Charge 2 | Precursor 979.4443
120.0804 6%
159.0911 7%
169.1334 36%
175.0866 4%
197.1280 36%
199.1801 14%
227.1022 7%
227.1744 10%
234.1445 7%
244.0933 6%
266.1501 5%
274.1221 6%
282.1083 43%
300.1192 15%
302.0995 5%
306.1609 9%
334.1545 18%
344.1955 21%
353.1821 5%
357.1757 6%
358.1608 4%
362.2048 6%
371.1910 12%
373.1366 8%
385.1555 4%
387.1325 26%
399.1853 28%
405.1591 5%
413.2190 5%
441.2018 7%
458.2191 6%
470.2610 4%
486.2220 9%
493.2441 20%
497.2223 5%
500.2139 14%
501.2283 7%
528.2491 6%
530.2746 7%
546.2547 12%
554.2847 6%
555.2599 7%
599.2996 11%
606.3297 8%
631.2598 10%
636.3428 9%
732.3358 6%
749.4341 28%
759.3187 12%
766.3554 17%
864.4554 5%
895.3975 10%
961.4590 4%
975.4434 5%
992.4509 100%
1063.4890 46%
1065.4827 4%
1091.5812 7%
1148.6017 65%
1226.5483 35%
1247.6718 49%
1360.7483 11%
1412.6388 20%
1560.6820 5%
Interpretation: DSPVFWYAPEC(+57.02)LMQSK
Confidence in the match: confident
Modifications: carbamidomethylation on C11
Share of listed intensity explained: 65%
Bond coverage: 12 of 15
Observed mass: 1956.874 Da
Order not shown by the fragments: D1-P3, S15-K16
Peak annotations:
| m/z | ion |
|---|---|
| 234.1445 | y(2) |
| 362.2048 | y(3) |
| 493.2441 | y(4) |
| 606.3297 | y(5) |
| 766.3554 | y(6) |
| 992.4509 | y(8) |
| 1226.5483 | y(10) |
| 1412.6388 | y(11) |
| 300.1192 | b(3) |
| 399.1853 | b(4) |
| 546.2547 | b(5) |
| 732.3358 | b(6) |
| 895.3975 | b(7) |
| 1063.4890 | b(9) |
| 344.1955 | y(3)-H2O |
| 282.1083 | b(3)-H2O |
| 528.2491 | b(5)-H2O |
| 371.1910 | a(4) |
| 169.1334 | int PV-CO |
| 197.1280 | int PV |
| 227.1022 | int PE |
| 274.1221 | int C(+57.02)L |
| 306.1609 | int FW-CO |
| 334.1545 | int FW |
| 387.1325 | int PEC(+57.02) |
| 405.1591 | int C(+57.02)LM |
| 500.2139 | int PEC(+57.02)L |
| 530.2746 | int PVFW |
| 631.2598 | int PEC(+57.02)LM |
| 759.3187 | int PEC(+57.02)LMQ |
| 120.0804 | immonium F |
| 159.0911 | immonium W |

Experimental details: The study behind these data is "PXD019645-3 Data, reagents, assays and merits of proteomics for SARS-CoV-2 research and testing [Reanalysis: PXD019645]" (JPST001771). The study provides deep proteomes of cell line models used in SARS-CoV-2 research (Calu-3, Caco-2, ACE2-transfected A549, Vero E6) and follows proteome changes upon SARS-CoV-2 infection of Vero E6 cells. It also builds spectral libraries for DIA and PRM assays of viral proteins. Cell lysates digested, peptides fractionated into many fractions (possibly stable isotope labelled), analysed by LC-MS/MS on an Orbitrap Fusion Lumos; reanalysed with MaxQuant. The sample: material: cells. Digested with trypsin. Instrument | Orbitrap Fusion Lumos.